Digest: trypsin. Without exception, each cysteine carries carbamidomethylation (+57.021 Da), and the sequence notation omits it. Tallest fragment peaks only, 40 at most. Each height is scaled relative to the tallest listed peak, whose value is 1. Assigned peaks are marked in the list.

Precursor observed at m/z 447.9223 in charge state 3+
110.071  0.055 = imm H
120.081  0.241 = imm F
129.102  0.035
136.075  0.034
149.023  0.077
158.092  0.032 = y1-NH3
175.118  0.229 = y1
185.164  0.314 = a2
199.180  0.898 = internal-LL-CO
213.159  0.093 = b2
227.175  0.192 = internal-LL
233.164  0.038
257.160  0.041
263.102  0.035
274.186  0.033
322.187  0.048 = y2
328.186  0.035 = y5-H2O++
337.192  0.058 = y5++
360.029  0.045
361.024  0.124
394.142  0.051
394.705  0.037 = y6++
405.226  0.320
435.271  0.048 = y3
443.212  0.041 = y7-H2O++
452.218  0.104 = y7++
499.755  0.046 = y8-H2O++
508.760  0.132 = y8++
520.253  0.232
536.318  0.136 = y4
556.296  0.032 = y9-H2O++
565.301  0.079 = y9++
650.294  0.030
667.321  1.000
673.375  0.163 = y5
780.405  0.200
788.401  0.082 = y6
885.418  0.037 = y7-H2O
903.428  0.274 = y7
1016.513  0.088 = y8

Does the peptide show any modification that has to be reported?
None.

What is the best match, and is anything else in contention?
VLLIDDHTLFR, confident, 99%

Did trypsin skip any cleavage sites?
Zero.

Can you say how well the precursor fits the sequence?
The computed m/z is 447.9224; the error is therefore -0.1 ppm.